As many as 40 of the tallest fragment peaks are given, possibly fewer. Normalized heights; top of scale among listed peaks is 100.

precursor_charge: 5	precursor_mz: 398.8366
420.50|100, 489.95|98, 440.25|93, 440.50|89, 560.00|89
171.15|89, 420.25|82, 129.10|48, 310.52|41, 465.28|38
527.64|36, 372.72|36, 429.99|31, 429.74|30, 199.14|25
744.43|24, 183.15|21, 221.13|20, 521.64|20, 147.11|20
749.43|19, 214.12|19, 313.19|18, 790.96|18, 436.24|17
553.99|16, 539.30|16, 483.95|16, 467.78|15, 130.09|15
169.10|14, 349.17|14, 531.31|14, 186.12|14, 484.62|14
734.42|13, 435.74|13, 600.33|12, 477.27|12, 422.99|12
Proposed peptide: VVNPLGRPLDGKGPIKSDK (almost certain)
Mods: none; Error: +4.8 ppm; Matched intensity: 51%; Cleavages seen: 9 of 18; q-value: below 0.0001; Neutral mass: 1989.147 Da; Residues the ladder does not order: G6-D10, G11-K12, G13-I15, S17-D18
Matched peaks:
* 147.11 = y1
* 349.17 = y3
* 477.27 = y4
* 744.43 = y7
* 372.72 = y7^2
* 465.28 = y9^2
* 310.52 = y9^3
* 734.42 = y14^2
* 489.95 = y14^3
* 790.96 = y15^2
* 527.64 = y15^3
* 560.00 = y16^3
* 199.14 = b2
* 313.19 = b3
* 531.31 = b10^2
* 129.10 = y1-H2O
* 130.09 = y1-NH3
* 171.15 = a2
* 186.12 = internal-GK
* 214.12 = internal-VN

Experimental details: Organism(s): Desulfofundulus sp. TPOSR. Sample details: strain: TPOSR (DSM 110707); genome: GCF_011393055.1; material: cells; treatment: lactate (20 mM) as electron donor; time: mid-exponential phase. Protease for the digest: trypsin. Instrument: Orbitrap Exploris 480; fragmentation: HCD.